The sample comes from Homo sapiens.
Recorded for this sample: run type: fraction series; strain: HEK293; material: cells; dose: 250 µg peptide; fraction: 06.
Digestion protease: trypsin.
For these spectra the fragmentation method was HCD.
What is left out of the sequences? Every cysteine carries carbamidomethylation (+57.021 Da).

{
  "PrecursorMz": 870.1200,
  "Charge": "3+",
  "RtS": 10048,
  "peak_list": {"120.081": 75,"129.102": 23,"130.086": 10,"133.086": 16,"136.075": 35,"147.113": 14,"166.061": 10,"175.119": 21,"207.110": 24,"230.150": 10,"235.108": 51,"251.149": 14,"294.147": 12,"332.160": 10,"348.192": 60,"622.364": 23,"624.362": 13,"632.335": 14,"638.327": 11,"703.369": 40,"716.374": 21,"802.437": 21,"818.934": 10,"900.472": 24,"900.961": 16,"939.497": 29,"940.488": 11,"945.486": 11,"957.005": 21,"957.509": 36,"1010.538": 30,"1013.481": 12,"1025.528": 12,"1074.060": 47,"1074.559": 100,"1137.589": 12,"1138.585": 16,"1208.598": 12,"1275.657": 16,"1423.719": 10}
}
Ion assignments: 175.119 is y1+ +R, 632.335 is y6+, 703.369 is y7+ +A, 802.437 is y8+ +V, 939.497 is y9+ +H, 1010.538 is y10+ +A, 1138.585 is y11+ +Q, 1275.657 is y12+ +H, 638.327 is y12++, 818.934 is y15++ +TLF, 900.472 is y16++ +Y, 957.005 is y17++ +L, 1025.528 is y18++ +H, 1074.060 is y19++ +P, 235.108 is b2+ +YA, 348.192 is b3+ +L, 207.110 is a2+, 251.149 is int. HL, 120.081 is Imm-F, 136.075 is Imm-Y, 957.509 is y17++ isotope, 1074.559 is y19++ isotope
Proposed peptides: {"YALLPHLYTLFHQAHVAGETVAR isolated at M+1": "90%"}
PTMs: none
Molecular formula: C122H183N33O31
Share of listed intensity explained: 74%
Bonds covered: 15 of 22
Source protein: Lysosomal alpha-glucosidase (GAA, P10253)
Organism: Homo sapiens
Order taken from the database: Y1-A2, T9-F11, G18-A22